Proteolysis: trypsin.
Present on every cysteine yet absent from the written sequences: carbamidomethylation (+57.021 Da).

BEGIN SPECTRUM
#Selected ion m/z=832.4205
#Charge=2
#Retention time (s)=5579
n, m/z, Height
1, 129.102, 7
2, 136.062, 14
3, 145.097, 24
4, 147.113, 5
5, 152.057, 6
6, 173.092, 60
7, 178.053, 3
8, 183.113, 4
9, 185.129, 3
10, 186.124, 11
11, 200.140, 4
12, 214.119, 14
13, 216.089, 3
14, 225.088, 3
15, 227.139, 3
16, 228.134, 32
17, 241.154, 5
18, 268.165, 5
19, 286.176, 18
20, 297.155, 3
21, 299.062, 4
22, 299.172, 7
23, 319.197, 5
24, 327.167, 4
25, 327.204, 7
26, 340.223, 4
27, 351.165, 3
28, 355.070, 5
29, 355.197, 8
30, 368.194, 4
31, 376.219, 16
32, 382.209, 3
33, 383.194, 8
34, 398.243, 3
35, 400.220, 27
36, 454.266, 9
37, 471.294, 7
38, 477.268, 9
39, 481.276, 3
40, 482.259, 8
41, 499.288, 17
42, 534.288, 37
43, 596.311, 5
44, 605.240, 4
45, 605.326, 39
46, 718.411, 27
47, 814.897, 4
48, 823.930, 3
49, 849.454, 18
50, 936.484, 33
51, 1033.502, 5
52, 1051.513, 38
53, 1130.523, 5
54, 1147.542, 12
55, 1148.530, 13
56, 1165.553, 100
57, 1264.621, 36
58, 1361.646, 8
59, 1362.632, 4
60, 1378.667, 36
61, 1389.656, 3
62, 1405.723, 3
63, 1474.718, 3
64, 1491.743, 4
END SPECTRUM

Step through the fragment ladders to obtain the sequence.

Precursor m/z = 832.4205, charge = 2+, neutral mass = 1662.826 Da.

From the C-terminus, the y series, with water plus one proton (19.018) as its origin:
y1 147.113: +128.095 = K
y3 319.197: +172.084 = maybe A + T; order not shown
y4 376.219: +57.022 = G
y5 477.268: +101.049 = T
y6 534.288: +57.020 = G
y7 605.326: +71.038 = A
y8 718.411: +113.085 = L/I
y9 849.454: +131.043 = M
y10 936.484: +87.030 = S
y11 1051.513: +115.029 = D
y12 1165.553: +114.040 = N
y13 1264.621: +99.068 = V
y14 1378.667: +114.046 = N
y15 1491.743: +113.076 = L/I
How far from the last y ion to MH+? 172.09 = maybe A + T; order not shown

Here is the b series, read from the N-terminus and starting from a proton (1.007):
b2 173.092: +172.085 = maybe A + T; order not shown
b3 286.176: +113.084 = L/I
b4 400.220: +114.044 = N
b5 499.288: +99.068 = V

These singly charged ions give only part of the sequence: [172.085 Da]LNVNDSMLAGTG[172.084 Da]K. L is written for L/I.

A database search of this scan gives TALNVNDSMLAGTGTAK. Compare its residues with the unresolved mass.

- TA: calculated 172.085, observed 172.085
- TA: calculated 172.085, observed 172.084
Whole peptide: calculated 1662.825 Da, measured 1662.826.

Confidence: 0.99
Annotated peaks: {"147.113": "y1", "319.197": "y3", "376.219": "y4", "477.268": "y5", "534.288": "y6", "605.326": "y7", "718.411": "y8", "849.454": "y9", "936.484": "y10", "1051.513": "y11", "1165.553": "y12", "1264.621": "y13", "1378.667": "y14", "1491.743": "y15", "173.092": "b2", "286.176": "b3", "400.220": "b4", "499.288": "b5", "129.102": "y1-H2O", "200.140": "y2-H2O", "1033.502": "y11-H2O", "1147.542": "y12-H2O", "1148.530": "y12-NH3", "1361.646": "y14-NH3", "1474.718": "y15-NH3", "268.165": "b3-H2O", "382.209": "b4-H2O", "383.194": "b4-NH3", "481.276": "b5-H2O", "482.259": "b5-NH3", "145.097": "a2", "471.294": "a5", "185.129": "int AL", "186.124": "int NV-CO", "214.119": "int NV", "228.134": "int LN", "299.172": "int ALN", "327.204": "int LNV", "398.243": "int ALNV"}